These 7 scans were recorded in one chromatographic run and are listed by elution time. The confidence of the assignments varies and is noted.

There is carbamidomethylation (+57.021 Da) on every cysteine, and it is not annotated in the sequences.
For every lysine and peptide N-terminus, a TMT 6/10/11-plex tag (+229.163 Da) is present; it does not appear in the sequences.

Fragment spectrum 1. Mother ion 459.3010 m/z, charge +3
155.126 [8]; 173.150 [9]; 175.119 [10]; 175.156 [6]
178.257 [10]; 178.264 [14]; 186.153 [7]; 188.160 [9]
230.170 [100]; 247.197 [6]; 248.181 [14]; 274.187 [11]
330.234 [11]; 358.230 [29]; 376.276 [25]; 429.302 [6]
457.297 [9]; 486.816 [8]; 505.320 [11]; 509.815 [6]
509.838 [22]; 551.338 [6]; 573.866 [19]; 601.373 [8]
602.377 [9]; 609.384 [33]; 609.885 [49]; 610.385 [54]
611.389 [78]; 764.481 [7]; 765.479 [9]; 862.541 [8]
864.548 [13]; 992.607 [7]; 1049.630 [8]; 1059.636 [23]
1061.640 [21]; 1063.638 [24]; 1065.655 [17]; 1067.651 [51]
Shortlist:
#1 GAVEKGK: very low
Neutral mass: 1374.881 Da
Annotated peaks:
155.126 [8] (?); 173.150 [9] (?); 175.119 [10] (?); 175.156 [6] (?)
178.257 [10] (?); 178.264 [14] (?); 186.153 [7] (?); 188.160 [9] (?)
230.170 [100] (tag ion); 247.197 [6] (?); 248.181 [14] (?); 274.187 [11] (?)
330.234 [11] (a2); 358.230 [29] (b2); 376.276 [25] (y1); 429.302 [6] (a3)
457.297 [9] (b3); 486.816 [8] (?); 505.320 [11] (?); 509.815 [6] (?)
509.838 [22] (y5^2); 551.338 [6] (?); 573.866 [19] (?); 601.373 [8] (?)
602.377 [9] (?); 609.384 [33] (?); 609.885 [49] (?); 610.385 [54] (?)
611.389 [78] (?); 764.481 [7] (?); 765.479 [9] (?); 862.541 [8] (?)
864.548 [13] (?); 992.607 [7] (?); 1049.630 [8] (?); 1059.636 [23] (?)
1061.640 [21] (?); 1063.638 [24] (?); 1065.655 [17] (?); 1067.651 [51] (?)

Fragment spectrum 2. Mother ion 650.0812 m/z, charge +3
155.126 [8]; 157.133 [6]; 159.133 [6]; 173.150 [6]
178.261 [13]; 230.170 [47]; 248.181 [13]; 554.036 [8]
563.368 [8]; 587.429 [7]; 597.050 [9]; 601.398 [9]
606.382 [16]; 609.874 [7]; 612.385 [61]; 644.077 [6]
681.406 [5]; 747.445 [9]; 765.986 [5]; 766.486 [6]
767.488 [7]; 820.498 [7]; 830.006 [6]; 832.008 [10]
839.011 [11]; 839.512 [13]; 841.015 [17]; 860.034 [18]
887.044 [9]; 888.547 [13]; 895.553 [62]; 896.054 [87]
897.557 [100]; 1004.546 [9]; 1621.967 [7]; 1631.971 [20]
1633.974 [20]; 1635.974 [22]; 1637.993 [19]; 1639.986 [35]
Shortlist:
#1 KKQCRPSK: low
Neutral mass: 1947.222 Da
Annotated peaks:
155.126 [8] (?); 157.133 [6] (?); 159.133 [6] (?); 173.150 [6] (?)
178.261 [13] (?); 230.170 [47] (tag ion); 248.181 [13] (?); 554.036 [8] (?)
563.368 [8] (?); 587.429 [7] (b1); 597.050 [9] (?); 601.398 [9] (?)
606.382 [16] (?); 609.874 [7] (?); 612.385 [61] (?); 644.077 [6] (parent-H2O^3)
681.406 [5] (y7^2); 747.445 [9] (?); 765.986 [5] (?); 766.486 [6] (?)
767.488 [7] (?); 820.498 [7] (?); 830.006 [6] (?); 832.008 [10] (?)
839.011 [11] (?); 839.512 [13] (?); 841.015 [17] (?); 860.034 [18] (?)
887.044 [9] (?); 888.547 [13] (?); 895.553 [62] (?); 896.054 [87] (?)
897.557 [100] (?); 1004.546 [9] (y6); 1621.967 [7] (?); 1631.971 [20] (?)
1633.974 [20] (?); 1635.974 [22] (?); 1637.993 [19] (?); 1639.986 [35] (?)

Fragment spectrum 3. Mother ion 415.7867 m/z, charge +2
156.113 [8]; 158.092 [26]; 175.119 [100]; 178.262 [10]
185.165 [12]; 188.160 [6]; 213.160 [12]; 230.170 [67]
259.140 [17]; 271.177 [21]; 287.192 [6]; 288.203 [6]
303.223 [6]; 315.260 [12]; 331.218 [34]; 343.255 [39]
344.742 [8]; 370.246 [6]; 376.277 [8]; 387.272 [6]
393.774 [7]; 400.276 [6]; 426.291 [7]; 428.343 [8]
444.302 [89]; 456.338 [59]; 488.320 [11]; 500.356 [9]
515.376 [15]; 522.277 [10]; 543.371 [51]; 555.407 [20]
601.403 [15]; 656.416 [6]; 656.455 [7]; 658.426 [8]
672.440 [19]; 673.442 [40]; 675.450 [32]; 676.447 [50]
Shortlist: no confident match
Neutral mass: 829.559 Da

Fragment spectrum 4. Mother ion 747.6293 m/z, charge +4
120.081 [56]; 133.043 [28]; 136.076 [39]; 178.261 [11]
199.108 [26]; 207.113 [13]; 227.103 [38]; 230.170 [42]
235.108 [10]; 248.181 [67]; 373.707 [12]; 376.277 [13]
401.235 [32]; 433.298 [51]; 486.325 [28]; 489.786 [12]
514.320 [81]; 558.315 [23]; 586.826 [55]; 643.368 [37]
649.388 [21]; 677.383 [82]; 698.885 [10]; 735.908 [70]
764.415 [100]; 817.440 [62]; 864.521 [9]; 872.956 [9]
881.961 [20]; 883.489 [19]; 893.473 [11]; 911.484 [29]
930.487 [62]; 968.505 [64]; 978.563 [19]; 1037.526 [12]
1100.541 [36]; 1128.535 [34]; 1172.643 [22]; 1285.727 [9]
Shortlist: unknown
Neutral mass: 2986.488 Da

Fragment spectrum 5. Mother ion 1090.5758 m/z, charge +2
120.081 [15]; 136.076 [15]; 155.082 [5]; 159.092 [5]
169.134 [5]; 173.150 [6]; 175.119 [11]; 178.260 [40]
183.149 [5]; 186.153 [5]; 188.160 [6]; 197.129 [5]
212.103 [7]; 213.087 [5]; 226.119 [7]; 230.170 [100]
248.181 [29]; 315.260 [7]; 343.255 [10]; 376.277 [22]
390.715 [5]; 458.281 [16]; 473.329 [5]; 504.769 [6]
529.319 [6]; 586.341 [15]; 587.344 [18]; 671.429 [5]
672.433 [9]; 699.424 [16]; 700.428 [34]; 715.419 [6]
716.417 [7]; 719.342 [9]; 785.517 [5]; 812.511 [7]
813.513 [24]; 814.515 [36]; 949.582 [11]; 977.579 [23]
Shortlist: unidentified
Neutral mass: 2179.137 Da

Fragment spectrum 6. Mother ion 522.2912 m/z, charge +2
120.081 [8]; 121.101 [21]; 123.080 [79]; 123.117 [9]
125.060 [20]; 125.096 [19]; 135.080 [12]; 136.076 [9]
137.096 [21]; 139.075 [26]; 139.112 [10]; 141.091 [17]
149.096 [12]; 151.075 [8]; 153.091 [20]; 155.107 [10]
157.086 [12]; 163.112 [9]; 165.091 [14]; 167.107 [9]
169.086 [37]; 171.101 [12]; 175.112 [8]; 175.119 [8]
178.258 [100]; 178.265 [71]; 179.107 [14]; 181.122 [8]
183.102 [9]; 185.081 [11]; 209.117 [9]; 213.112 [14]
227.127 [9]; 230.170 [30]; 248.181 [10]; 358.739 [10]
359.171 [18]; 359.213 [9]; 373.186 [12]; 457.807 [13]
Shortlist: no confident match
Neutral mass: 1042.568 Da

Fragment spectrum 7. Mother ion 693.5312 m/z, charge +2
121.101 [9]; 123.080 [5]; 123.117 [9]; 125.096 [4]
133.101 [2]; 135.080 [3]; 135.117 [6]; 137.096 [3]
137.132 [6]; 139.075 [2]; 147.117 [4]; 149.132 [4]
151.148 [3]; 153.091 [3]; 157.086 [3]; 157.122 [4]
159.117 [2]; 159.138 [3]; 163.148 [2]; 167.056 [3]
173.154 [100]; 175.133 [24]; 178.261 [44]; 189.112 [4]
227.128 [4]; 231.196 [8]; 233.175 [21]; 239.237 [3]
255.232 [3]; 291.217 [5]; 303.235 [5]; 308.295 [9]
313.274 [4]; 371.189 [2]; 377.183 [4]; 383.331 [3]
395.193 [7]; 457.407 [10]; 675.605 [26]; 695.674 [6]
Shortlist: not identified
Neutral mass: 1385.048 Da

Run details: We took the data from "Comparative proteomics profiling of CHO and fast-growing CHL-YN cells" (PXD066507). Organism(s): Cricetulus griseus. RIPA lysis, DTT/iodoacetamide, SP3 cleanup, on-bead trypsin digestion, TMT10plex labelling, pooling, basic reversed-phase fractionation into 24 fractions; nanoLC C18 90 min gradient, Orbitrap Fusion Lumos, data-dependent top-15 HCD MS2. Sample conditions: tmt channels: CHO-K1-IgG cells, CHL-YN-IgG cells, lung tissue (triplicates); fraction: 12. Digest: trypsin. The peptide ions were fragmented by HCD; the mass spectrometer was Orbitrap Fusion Lumos.